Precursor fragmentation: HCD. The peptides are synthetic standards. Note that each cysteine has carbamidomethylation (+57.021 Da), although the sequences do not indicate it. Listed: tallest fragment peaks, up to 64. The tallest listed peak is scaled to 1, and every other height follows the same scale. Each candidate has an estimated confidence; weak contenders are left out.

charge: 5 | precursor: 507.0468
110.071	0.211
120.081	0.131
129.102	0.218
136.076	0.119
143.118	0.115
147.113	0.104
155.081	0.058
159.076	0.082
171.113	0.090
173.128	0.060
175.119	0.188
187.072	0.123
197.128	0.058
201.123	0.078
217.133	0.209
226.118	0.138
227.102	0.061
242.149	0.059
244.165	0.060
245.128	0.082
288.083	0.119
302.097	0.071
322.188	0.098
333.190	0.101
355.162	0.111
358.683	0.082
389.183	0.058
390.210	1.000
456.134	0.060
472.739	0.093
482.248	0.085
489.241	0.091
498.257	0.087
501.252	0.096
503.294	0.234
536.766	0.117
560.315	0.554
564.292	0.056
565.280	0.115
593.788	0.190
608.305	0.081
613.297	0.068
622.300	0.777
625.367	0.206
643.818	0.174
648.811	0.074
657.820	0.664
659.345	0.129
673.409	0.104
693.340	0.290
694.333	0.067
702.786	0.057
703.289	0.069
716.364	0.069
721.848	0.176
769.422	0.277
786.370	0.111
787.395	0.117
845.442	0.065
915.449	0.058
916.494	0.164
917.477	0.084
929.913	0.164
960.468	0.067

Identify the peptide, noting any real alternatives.
HRSTPHLDGAGGGAAGEDGDLGLGSAR 99%

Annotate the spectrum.
110.071 = imm. H, 143.118 = internal LG-CO, 159.076 = internal SA, 171.113 = internal LG, 175.119 = y1+, 187.072 = internal GE, 288.083 = internal DGD, 302.097 = internal GED, 333.190 = y3+, 358.683 = b6++, 390.210 = y4+, 472.739 = b8++, 482.248 = b4+, 501.252 = b9++, 503.294 = y5+, 536.766 = b10++, 560.315 = y6+, 565.280 = b11++, 593.788 = b12++, 613.297 = b13-H2O++, 622.300 = b13++, 648.811 = b14-H2O++, 657.820 = b14++, 673.409 = y7+, 693.340 = b15++, 716.364 = b6+, 721.848 = b16++, 786.370 = b17++, 845.442 = y9+, 929.913 = b20++, 960.468 = y10+

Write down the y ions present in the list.
y1, y3, y4, y5, y6, y7, y9 and y10.

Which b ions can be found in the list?
b4, b6, b8, b9, b10, b11, b12, b13, b14, b15, b16, b17 and b20.

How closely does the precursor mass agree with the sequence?
We calculate m/z 507.0455, so the error is +2.7 ppm.